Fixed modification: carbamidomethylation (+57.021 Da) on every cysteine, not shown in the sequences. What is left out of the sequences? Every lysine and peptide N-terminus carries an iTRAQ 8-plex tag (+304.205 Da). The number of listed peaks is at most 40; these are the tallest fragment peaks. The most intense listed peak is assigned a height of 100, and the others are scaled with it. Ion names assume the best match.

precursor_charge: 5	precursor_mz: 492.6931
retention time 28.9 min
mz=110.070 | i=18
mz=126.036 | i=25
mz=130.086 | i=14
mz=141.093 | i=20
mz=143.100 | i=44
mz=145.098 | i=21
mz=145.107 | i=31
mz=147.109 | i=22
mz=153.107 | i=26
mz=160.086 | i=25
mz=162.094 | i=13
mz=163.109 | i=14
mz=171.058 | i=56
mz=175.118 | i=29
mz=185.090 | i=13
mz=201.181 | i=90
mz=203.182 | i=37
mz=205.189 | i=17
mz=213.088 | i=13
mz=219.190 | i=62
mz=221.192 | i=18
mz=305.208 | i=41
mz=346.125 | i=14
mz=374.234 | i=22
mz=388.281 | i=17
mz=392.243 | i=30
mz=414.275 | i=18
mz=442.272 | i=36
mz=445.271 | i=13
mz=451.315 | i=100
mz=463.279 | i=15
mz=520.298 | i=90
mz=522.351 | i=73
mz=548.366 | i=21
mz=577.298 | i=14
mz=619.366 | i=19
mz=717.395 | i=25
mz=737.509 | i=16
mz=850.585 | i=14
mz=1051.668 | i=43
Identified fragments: 305.208 is whole tag, 392.243 is b1, 445.271 is b2-H2O, 451.315 is y1, 463.279 is b2, 520.298 is b3, 522.351 is y2, 619.366 is b4, 1051.668 is b5
What it could be:
1) SAGVKVETTEDLVAK (0.99)
Monoisotopic mass: 2458.4411 Da
Precursor mass error: -4.9 ppm
Explained intensity: 35%
Backbone bonds with an ion: 7 of 14
Protein's organism: Mus musculus
Residues the ladder does not order: V6-V13

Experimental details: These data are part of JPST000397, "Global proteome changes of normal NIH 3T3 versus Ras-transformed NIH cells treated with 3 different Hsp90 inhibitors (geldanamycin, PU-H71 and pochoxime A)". Species: Mus musculus. Conditions of this sample: material: cultured fibroblast cells; time: 24 h treatment; medium: DMEM with 10% fetal bovine serum; mixed in run: normal NIH-3T3 and Ras-transformed NIH-3T3 cells treated with vehicle (DMSO), geldanamycin, PU-H71 or pochoxime A. enzyme=trypsin. Instrument: TripleTOF 5600.